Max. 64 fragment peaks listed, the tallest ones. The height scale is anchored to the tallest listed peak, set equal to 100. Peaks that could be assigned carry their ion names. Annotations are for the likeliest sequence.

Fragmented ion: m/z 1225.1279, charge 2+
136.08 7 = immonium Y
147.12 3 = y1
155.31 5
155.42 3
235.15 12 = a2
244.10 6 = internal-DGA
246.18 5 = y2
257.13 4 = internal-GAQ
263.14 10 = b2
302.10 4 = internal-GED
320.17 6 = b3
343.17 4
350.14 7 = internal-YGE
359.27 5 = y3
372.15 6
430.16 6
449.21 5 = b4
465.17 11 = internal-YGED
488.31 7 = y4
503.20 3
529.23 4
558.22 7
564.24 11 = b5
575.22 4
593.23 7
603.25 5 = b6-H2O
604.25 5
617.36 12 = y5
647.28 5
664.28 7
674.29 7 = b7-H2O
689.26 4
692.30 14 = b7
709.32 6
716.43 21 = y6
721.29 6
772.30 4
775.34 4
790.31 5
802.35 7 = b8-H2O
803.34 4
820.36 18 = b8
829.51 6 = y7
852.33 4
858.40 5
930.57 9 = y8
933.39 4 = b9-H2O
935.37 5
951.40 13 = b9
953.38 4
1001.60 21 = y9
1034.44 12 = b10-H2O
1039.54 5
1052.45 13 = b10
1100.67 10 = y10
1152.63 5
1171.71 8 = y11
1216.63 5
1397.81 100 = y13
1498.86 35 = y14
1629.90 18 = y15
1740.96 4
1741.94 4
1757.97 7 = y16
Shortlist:
1. VYGEDGAQMTPEAVATIVEELVK 0.99
Chemical formula: C107H173N25O38S
Calculated mass: 2448.2094 Da
Bonds covered: 19 of 22
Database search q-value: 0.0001
Precursor neutral mass: 2448.241 Da

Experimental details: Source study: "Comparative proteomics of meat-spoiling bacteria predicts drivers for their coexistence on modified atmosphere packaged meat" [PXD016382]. Proteolysis was carried out with trypsin. Tandem mass spectra were obtained on Q Exactive HF-X by means of HCD fragmentation.